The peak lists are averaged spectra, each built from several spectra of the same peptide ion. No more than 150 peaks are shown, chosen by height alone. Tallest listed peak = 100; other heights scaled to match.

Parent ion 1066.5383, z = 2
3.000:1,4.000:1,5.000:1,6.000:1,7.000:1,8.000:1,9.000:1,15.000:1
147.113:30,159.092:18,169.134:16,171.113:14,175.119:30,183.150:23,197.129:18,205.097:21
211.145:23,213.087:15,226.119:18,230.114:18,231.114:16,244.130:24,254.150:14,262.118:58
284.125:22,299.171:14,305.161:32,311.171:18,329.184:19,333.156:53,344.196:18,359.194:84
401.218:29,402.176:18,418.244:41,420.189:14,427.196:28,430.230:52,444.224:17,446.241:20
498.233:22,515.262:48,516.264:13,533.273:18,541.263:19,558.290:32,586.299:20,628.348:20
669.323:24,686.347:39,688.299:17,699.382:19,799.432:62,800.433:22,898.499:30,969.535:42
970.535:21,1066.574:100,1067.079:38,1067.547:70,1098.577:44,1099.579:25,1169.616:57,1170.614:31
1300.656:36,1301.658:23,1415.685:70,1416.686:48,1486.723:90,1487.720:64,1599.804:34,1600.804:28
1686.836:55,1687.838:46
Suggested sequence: GFGALSLADMAEAVLQQAPDK
Confidence: 0.99
Formula: C93H150N24O31S | Cleavages seen: 18 of 20
Labelled peaks: 147.113: y1; 171.113: AV internal; 205.097: b2; 213.087: PD internal; 244.130: y2-H2O; 262.118: b3; 284.125: APD internal; 305.161: a4; 329.184: GALS internal; 333.156: b4; 359.194: y3; 418.244: a5; 430.230: y4; 446.241: b5; 515.262: b6-H2O; 516.264: b6-H2O isotope; 533.273: b6; 541.263: y5-NH3; 558.290: y5; 628.348: b7-H2O; 669.323: y6-NH3; 686.347: y6; 699.382: b8-H2O; 799.432: y7; 800.433: y7 isotope; 898.499: y8; 969.535: y9; 970.535: y9 isotope; 1098.577: y10; 1099.579: y10 isotope; 1169.616: y11; 1170.614: y11 isotope; 1300.656: y12; 1301.658: y12 isotope; 1415.685: y13; 1416.686: y13 isotope; 1486.723: y14; 1487.720: y14 isotope; 1599.804: y15; 1600.804: y15 isotope; 1686.836: y16; 1687.838: y16 isotope

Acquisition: The sample is from Escherichia coli. Fragmentation by HCD.